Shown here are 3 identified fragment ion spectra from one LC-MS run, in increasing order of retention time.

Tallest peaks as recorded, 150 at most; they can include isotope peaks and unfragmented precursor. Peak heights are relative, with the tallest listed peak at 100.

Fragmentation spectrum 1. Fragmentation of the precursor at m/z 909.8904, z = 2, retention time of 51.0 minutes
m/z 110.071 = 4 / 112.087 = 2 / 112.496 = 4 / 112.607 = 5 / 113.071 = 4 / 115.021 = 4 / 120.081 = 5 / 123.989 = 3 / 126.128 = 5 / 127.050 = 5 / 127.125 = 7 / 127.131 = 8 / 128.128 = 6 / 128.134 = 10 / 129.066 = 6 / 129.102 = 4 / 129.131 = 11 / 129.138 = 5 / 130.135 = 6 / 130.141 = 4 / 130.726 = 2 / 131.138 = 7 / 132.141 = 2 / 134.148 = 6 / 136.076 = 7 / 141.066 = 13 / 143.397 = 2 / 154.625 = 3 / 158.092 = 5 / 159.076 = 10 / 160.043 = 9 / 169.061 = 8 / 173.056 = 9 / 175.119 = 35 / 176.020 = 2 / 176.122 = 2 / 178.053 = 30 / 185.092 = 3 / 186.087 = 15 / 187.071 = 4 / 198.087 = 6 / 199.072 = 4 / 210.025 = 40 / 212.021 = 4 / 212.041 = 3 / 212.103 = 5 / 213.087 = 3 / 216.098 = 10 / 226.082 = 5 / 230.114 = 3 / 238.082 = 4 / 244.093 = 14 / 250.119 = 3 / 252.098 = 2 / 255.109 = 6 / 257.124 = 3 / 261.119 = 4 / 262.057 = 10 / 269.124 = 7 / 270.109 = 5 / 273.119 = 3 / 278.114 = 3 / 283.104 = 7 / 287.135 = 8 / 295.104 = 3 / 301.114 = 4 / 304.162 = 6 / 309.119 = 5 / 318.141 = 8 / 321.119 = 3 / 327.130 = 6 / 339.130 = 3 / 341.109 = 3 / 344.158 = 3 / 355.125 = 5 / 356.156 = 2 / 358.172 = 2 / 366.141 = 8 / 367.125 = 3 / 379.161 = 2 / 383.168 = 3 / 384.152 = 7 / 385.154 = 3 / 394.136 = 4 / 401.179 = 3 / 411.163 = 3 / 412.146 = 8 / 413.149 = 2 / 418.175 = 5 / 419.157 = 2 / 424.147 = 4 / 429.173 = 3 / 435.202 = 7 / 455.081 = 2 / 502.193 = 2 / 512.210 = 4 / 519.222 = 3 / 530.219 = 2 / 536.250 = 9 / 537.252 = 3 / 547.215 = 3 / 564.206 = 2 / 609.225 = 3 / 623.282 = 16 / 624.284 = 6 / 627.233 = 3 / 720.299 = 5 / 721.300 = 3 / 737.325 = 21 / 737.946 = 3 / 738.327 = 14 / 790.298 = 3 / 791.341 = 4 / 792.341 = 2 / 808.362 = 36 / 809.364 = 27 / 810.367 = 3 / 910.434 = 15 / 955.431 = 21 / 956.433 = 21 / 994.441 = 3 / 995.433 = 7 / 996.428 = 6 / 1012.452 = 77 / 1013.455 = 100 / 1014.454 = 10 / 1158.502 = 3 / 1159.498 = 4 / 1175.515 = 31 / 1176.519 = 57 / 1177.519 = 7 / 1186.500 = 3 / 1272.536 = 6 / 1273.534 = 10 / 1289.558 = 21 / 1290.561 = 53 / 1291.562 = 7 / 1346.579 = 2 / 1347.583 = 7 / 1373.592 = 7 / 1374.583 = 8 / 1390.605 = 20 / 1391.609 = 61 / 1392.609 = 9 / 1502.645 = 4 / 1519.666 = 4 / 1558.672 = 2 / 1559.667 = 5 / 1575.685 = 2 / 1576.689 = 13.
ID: GN[Deamidated]AGQTNYGFANSTMER
How sure: very high
Formula: C74H111N23O29S
Theoretical neutral mass: 1817.7639 Da
Backbone bonds with an ion: 15 of 16
Observed mass: 1817.766 Da
Stretches of unproven order: G1-N2
Ion assignments: 112.087 [imm R-NH3] | 120.081 [imm F] | 136.076 [imm Y] | 158.092 [y1-NH3] | 173.056 [b2] | 175.119 [y1] | 176.122 [y1 iso1] | 216.098 [a3] | 226.082 [b3-H2O] | 244.093 [b3] | 257.124 [internal AGQ] | 273.119 [a4] | 283.104 [b4-H2O] | 287.135 [y2-NH3] | 301.114 [b4] | 304.162 [y2] | 344.158 [internal QTN] | 358.172 [internal AGQT] | 379.161 [internal TNY] | 401.179 [a5] | 411.163 [b5-H2O] | 412.146 [b5-NH3] | 413.149 [b5-NH3 iso1] | 418.175 [y3-NH3] | 429.173 [b5] | 435.202 [y3] | 512.210 [b6-H2O] | 519.222 [y4-NH3] | 530.219 [b6] | 536.250 [y4] | 537.252 [y4 iso1] | 623.282 [y5] | 624.284 [y5 iso1] | 627.233 [b7-NH3] | 720.299 [y6-NH3] | 721.300 [y6-NH3 iso1] | 737.325 [y6] | 738.327 [y6 iso1] | 790.298 [b8-NH3] | 791.341 [y7-NH3] | 792.341 [y7-NH3 iso1] | 808.362 [y7] | 809.364 [y7 iso1] | 810.367 [y7 iso2] | 955.431 [y8] | 956.433 [y8 iso1] | 994.441 [y9-H2O] | 995.433 [y9-NH3] | 996.428 [y9-NH3 iso1] | 1012.452 [y9] | 1175.515 [y10] | 1272.536 [y11-NH3] | 1289.558 [y11] | 1390.605 [y12] | 1558.672 [y14-NH3] | 1575.685 [y14]

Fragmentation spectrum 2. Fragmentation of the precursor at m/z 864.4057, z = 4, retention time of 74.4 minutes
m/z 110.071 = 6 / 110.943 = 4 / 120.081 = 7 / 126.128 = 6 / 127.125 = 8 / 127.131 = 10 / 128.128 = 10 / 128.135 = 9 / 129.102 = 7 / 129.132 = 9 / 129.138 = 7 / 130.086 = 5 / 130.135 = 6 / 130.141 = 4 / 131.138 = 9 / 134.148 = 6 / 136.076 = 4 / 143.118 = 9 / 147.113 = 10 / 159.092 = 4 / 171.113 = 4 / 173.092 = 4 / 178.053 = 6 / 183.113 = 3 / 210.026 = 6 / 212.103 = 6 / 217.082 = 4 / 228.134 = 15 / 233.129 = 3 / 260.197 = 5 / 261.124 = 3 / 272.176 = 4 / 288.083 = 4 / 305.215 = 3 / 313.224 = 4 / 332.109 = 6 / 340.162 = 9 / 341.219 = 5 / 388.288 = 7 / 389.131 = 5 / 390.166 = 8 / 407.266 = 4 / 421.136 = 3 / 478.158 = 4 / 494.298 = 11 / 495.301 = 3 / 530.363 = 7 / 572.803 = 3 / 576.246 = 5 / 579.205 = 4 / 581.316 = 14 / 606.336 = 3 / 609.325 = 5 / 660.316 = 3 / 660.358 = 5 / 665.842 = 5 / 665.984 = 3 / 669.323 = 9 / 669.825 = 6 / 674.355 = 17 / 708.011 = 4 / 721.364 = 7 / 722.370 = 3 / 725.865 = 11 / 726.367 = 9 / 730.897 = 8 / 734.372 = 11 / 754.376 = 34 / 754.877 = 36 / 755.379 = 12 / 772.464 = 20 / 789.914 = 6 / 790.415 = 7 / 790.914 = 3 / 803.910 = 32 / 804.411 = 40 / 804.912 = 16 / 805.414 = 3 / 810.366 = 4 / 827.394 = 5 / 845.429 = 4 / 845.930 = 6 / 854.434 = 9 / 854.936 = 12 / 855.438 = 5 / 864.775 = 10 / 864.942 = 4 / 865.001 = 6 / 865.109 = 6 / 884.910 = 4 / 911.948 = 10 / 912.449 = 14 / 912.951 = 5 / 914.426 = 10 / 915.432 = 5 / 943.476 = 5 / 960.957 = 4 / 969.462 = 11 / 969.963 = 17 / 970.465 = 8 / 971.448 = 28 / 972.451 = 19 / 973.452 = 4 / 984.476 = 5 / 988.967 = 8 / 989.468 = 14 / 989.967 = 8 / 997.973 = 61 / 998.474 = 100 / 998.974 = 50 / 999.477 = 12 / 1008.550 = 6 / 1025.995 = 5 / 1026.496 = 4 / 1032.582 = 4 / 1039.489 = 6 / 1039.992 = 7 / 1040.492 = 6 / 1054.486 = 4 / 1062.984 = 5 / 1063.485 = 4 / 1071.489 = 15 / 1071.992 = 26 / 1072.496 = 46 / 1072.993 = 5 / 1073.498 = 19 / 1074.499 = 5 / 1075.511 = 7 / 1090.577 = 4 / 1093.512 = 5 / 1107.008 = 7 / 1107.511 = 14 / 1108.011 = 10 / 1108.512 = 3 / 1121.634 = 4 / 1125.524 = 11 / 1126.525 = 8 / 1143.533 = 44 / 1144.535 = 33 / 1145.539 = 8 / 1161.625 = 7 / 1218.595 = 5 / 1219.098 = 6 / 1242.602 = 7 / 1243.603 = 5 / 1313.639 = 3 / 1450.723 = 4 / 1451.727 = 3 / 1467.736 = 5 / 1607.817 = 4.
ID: AGVLAGHDNRVSC[Carbamidomethyl]LGVTDDGM[Oxidation]AVATGSW[Dioxidation]DSFLK
How sure: high
Formula: C145H228N42O52S2
Theoretical neutral mass: 3453.5929 Da
Backbone bonds with an ion: 25 of 32
Observed mass: 3453.594 Da
Stretches of unproven order: A1-V3, A5-H7, N9-V11, S12-C13
Ion assignments: 110.071 [imm H] | 120.081 [imm F] | 129.102 [y1-H2O] | 130.086 [y1-NH3] | 143.118 [internal LG-CO] | 147.113 [y1] | 159.092 [imm W] | 171.113 [internal LG] | 173.092 [internal AT] | 217.082 [internal TD] | 228.134 [b3] | 260.197 [y2] | 288.083 [internal DDG] | 313.224 [a4] | 332.109 [internal TDD] | 341.219 [b4] | 389.131 [internal TDDG] | 407.266 [y3] | 421.136 [internal SW[Dioxidation]D] | 478.158 [internal GSW[Dioxidation]D] | 494.298 [y4] | 495.301 [y4 iso1] | 606.336 [b7] | 609.325 [y5] | 669.323 [b13²⁺] | 669.825 [b13²⁺ iso1] | 721.364 [b8] | 722.370 [b8 iso1] | 725.865 [b14²⁺] | 726.367 [b14²⁺ iso1] | 754.376 [b15²⁺] | 754.877 [b15²⁺ iso1] | 755.379 [b15²⁺ iso2] | 803.910 [b16²⁺] | 804.411 [b16²⁺ iso1] | 804.912 [b16²⁺ iso2] | 805.414 [b16²⁺ iso3] | 810.366 [y6-NH3] | 827.394 [y6] | 845.429 [b17-H2O²⁺] | 845.930 [b17-H2O²⁺ iso1] | 854.434 [b17²⁺] | 854.936 [b17²⁺ iso1] | 855.438 [b17²⁺ iso2] | 911.948 [b18²⁺] | 912.449 [b18²⁺ iso1] | 912.951 [b18²⁺ iso2] | 914.426 [y7] | 915.432 [y7 iso1] | 960.957 [b19-NH3²⁺] | 969.462 [b19²⁺] | 969.963 [b19²⁺ iso1] | 970.465 [b19²⁺ iso2] | 971.448 [y8] | 972.451 [y8 iso1] | 973.452 [y8 iso2] | 988.967 [b20-H2O²⁺] | 989.468 [b20-NH3²⁺] | 989.967 [b20-NH3²⁺ iso1] | 997.973 [b20²⁺] | 998.474 [b20²⁺ iso1] | 998.974 [b20²⁺ iso2] | 999.477 [b20²⁺ iso3] | 1054.486 [y9-H2O] | 1062.984 [b21-NH3²⁺] | 1063.485 [b21-NH3²⁺ iso1] | 1071.489 [b21²⁺] | 1071.992 [b21²⁺ iso1] | 1072.496 [y9] | 1073.498 [y9 iso1] | 1074.499 [y9 iso2] | 1090.577 [b11] | 1107.008 [b22²⁺] | 1107.511 [b22²⁺ iso1] | 1108.011 [b22²⁺ iso2] | 1108.512 [b22²⁺ iso3] | 1125.524 [y10-H2O] | 1126.525 [y10-H2O iso1] | 1143.533 [y10] | 1144.535 [y10 iso1] | 1145.539 [y10 iso2] | 1242.602 [y11] | 1243.603 [y11 iso1] | 1313.639 [y12] | 1450.723 [b14] | 1451.727 [b14 iso1]

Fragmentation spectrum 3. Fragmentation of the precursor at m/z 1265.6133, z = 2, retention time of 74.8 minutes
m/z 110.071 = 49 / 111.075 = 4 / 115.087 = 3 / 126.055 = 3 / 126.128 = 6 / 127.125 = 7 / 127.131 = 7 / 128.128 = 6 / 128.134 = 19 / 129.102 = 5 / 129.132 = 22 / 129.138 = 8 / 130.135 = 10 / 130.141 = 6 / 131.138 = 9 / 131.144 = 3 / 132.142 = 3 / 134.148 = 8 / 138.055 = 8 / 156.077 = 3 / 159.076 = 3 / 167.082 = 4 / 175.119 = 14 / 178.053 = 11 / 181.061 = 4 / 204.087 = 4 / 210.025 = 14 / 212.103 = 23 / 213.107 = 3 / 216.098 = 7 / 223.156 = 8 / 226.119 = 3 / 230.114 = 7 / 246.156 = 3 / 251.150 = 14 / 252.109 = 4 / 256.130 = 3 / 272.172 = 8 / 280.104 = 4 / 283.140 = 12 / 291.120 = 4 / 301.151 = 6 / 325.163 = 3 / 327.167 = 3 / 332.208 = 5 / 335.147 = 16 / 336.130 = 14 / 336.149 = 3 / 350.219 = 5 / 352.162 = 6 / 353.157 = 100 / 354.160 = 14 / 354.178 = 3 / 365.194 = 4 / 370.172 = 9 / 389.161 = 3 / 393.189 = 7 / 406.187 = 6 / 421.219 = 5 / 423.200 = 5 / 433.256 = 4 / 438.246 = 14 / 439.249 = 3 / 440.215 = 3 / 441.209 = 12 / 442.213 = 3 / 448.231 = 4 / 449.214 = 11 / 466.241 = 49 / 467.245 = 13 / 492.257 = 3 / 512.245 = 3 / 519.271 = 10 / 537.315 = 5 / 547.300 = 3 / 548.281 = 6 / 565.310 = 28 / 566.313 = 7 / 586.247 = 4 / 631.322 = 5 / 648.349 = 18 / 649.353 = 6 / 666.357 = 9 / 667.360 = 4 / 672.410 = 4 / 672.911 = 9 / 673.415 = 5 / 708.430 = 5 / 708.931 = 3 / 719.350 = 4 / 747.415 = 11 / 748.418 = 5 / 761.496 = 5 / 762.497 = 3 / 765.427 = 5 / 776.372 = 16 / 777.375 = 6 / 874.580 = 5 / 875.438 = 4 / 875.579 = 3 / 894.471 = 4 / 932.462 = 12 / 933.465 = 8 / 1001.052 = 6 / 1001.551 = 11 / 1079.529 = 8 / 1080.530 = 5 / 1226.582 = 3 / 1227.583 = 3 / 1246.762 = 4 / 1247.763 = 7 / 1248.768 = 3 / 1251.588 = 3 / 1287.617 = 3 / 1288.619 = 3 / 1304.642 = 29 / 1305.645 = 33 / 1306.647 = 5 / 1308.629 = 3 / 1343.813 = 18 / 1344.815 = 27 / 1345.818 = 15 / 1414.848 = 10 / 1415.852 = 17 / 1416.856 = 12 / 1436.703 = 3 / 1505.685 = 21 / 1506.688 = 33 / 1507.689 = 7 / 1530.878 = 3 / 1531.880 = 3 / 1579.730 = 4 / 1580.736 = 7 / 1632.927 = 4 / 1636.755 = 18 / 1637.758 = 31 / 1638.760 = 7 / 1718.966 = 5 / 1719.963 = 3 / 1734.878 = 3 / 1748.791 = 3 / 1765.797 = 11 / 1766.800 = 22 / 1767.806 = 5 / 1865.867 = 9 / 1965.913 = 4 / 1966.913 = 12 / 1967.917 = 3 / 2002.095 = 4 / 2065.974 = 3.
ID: TNHLVTVEGGW[Dioxidation]PQFGVGAEIC[Carbamidomethyl]AR
How sure: high
Formula: C110H168N32O35S
Theoretical neutral mass: 2529.2071 Da
Backbone bonds with an ion: 18 of 22
Observed mass: 2529.212 Da
Stretches of unproven order: T1-N2, G10-W11, P12-Q13, A18-E19
Ion assignments: 110.071 [imm H] | 111.075 [imm H iso1] | 175.119 [y1] | 216.098 [b2] | 223.156 [internal HL-CO] | 226.119 [internal PQ] | 246.156 [y2] | 251.150 [internal HL] | 252.109 [internal NH] | 325.163 [a3] | 335.147 [b3-H2O] | 336.130 [b3-NH3] | 336.149 [b3-H2O iso1] | 350.219 [internal HLV] | 353.157 [b3] | 354.160 [b3 iso1] | 365.194 [internal NHL] | 389.161 [y3-NH3] | 406.187 [y3] | 438.246 [a4] | 439.249 [a4 iso1] | 448.231 [b4-H2O] | 449.214 [b4-NH3] | 466.241 [b4] | 467.245 [b4 iso1] | 519.271 [y4] | 537.315 [a5] | 547.300 [b5-H2O] | 548.281 [b5-NH3] | 565.310 [b5] | 566.313 [b5 iso1] | 648.349 [b6-H2O] | 649.353 [b6-H2O iso1] | 666.357 [b6] | 667.360 [b6 iso1] | 719.350 [y6] | 747.415 [b7-H2O] | 748.418 [b7-H2O iso1] | 765.427 [b7] | 776.372 [y7] | 777.375 [y7 iso1] | 875.438 [y8] | 894.471 [b8] | 932.462 [y9] | 933.465 [y9 iso1] | 1079.529 [y10] | 1080.530 [y10 iso1] | 1226.582 [b11] | 1227.583 [b11 iso1] | 1287.617 [y12-NH3] | 1288.619 [y12-NH3 iso1] | 1304.642 [y12] | 1305.645 [y12 iso1] | 1306.647 [y12 iso2] | 1505.685 [y13-NH3] | 1506.688 [y13-NH3 iso1] | 1507.689 [y13-NH3 iso2] | 1579.730 [y14] | 1580.736 [b14-H2O] | 1636.755 [y15] | 1637.758 [b15-H2O] | 1638.760 [b15-H2O iso1] | 1765.797 [y16] | 1766.800 [y16 iso1] | 1767.806 [y16 iso2] | 1865.867 [b18-NH3] | 1965.913 [y18]

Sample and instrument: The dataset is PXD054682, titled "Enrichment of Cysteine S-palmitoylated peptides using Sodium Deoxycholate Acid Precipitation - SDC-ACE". Organisms in this study: Acyrthosiphon pisum and Mus musculus. The study introduces SDC-ACE, an enrichment method for S-palmitoylated peptides based on their co-precipitation with sodium deoxycholate under acidic conditions. It is applied to mouse brain, to six mouse tissues compared by TMTpro labelling, and to brains of diabetic db/db mice versus wild type. Conditions of this sample: material: tissue membrane protein fraction (pooled TMT mix of six tissues); tmt channels: kidney, heart, brain, liver, brown adipose tissue, white adipose tissue (2 replicates each), tissue mixture; extract: SDC-ACE enriched de-palmitoylated peptides; method: TMTpro labelling, high pH RP fractionation, Orbitrap Exploris 480, HCD; fraction: high pH fraction 02. The proteins had been digested by trypsin. Fragmentation = HCD.